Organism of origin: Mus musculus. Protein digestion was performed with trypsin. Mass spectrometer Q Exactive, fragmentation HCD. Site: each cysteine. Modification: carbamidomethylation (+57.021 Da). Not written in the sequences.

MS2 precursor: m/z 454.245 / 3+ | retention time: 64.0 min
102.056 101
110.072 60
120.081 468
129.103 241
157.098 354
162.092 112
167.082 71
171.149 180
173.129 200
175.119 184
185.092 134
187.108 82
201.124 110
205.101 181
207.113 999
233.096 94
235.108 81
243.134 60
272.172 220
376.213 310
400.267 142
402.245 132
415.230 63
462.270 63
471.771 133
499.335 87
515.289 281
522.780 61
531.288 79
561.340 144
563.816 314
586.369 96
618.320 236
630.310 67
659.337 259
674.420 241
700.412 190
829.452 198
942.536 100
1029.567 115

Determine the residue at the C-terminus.
Arginine, i.e. R.

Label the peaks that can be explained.
y1 +R 175.119, y2 +P 272.172, y3 +K 400.267, y4 +V 499.335, y5 +S 586.369, y6 +N 700.412, y7 +E 829.452, y7++ 415.230, y8 +L 942.536, y8++ 471.771, y9 +S 1029.567, y9++ 515.289, y10++ +P 563.816, y10+++ 376.213, b2 +SF 235.108, a2 207.113, internal PS-CO 157.098, internal PS-H2O 167.082, internal SL-CO 173.129, internal PS 185.092, internal SV 187.108, internal SL 201.124, internal LE 243.134, Imm-E 102.056, Imm-F 120.081

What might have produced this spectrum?
1. SFPSLENSVKPR: fairly high